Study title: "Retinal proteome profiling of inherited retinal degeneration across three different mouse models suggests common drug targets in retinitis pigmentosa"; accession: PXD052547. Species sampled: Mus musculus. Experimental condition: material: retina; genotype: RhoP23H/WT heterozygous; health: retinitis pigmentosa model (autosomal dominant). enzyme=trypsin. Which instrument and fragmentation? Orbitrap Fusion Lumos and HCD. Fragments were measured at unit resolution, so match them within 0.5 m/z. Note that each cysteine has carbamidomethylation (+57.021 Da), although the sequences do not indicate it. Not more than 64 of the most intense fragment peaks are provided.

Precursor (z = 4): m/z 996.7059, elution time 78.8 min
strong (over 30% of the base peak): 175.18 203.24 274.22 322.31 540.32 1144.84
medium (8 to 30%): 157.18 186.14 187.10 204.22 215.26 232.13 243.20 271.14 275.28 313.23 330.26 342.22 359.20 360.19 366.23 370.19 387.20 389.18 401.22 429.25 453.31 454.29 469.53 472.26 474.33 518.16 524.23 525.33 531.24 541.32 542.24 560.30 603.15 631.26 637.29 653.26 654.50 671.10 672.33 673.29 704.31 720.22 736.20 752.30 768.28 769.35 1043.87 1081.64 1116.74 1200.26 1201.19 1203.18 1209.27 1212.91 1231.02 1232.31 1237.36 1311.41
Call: MAAISESNINLCGSHCGVSIGEDGPSQMALEDLAM[+15.9949]FR [weak] or MAAISESNINLCGSHCGVSIGEDGPSQM[+15.9949]ALEDLAMFR [very weak]
Too few site-determining ions to place the modification firmly.
Protein's organism: Mus musculus | Observed mass: 3982.794 Da
Interpreted peaks (best match): y_1 +R at 175.18; y_2 +F at 322.31; y_3 +M[+15.9949] at 469.53; y_4 +A at 540.32; y_6 +DL at 768.28; y_9 +ALE at 1081.64; y_10 +M at 1212.91; y_11 2+ +Q at 671.10; b_2 +MA at 203.24; b_3 +A at 274.22; b_4 +I at 387.20; b_5 +S at 474.33; b_24 2+ at 1231.02; y_1-H2O at 157.18; b_22 2+ or b_11 at 1144.84; y_22 2+ or y_33 3+ at 1200.26; y_4 isotope at 541.32; y_6 isotope at 769.35